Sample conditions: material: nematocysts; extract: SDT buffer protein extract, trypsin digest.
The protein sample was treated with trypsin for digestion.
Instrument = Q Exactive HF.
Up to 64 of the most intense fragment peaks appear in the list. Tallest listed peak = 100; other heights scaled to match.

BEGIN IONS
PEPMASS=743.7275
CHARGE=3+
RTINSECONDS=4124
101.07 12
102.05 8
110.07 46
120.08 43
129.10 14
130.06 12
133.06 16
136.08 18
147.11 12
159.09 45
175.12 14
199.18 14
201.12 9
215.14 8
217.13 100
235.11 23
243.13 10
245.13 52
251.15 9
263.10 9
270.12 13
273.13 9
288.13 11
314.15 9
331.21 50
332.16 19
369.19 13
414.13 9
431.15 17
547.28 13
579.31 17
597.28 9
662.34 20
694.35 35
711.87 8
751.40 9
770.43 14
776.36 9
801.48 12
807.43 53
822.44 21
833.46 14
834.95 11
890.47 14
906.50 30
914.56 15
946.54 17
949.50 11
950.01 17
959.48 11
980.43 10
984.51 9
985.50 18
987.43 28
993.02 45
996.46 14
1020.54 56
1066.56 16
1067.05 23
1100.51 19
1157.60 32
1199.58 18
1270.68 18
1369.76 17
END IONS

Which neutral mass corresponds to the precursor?
It comes to 2228.161 Da, via (m/z − 1.00728) × 3.

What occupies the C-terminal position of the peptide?
The residue is arginine (R).

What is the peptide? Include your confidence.
PFSTQEGIVLHNVIFTDVGR
Certainty: near certain

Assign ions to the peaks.
y(1)+ 175.12
y(3)+ 331.21
y(5)+ 547.28
y(6)+ 694.35
y(7)+ 807.43
y(8)+ 906.50
y(9)+ 1020.54
y(10)+ 1157.60
y(10)++ 579.31
y(11)+ 1270.68
y(12)+ 1369.76
y(14)++ 770.43
y(15)++ 834.95
y(17)++ 949.50
y(18)++ 993.02
y(19)++ 1066.56
b(2)+ 245.13
b(3)+ 332.16
b(9)+ 959.48
b(12)++ 662.34
b(13)++ 711.87
y(16)-NH3++ 890.47
y(18)-NH3++ 984.51
b(3)-H2O+ 314.15
a(2)+ 217.13
int(FS) 235.11
int(LH) 251.15
imm Q 101.07
imm E 102.05
imm H 110.07
imm F 120.08
y(17)++ iso1 950.01
y(19)++ iso1 1067.05

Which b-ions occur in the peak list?
b2, b3, b9, b12 and b13.